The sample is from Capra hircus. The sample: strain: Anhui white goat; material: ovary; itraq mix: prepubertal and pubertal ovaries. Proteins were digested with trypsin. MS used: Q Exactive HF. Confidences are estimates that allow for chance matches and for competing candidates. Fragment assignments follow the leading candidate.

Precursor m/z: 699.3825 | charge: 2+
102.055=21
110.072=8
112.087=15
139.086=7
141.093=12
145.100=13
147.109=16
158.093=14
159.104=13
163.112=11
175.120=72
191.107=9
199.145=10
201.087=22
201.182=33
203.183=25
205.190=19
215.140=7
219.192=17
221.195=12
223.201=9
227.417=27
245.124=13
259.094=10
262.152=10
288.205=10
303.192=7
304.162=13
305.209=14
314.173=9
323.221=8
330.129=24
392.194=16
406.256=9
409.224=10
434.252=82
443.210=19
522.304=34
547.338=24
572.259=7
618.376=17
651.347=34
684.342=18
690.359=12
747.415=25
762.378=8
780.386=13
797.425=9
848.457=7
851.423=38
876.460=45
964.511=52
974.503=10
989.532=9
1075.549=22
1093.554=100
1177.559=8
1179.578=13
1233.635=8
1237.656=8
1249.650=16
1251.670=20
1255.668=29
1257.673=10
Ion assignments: {"175.120": "y1 +R", "262.152": "y2 +S", "409.224": "y3 +F", "522.304": "y4 +L", "651.347": "y5 +E", "780.386": "y6 +E", "851.423": "y7 +A", "964.511": "y8 +I", "434.252": "b1 +[iTRAQ8plex]-E", "547.338": "b2 +I", "618.376": "b3 +A", "747.415": "b4 +E", "876.460": "b5 +E", "989.532": "b6 +L", "158.093": "y1-17", "245.124": "y2-17", "392.194": "y3-17", "762.378": "y6-18", "406.256": "a1", "201.087": "AE internal", "259.094": "EE internal", "314.173": "IAE internal", "330.129": "AEE internal", "443.210": "IAEE internal", "102.055": "immonium E", "112.087": "immonium R-17"}
Possible peptides: {"[iTRAQ8plex]-EIAEELFSR": "99%"}
Error: -0.0 ppm | Intensity explained: 52% | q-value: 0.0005 | Organism: Capra hircus | Residues the ladder does not order: none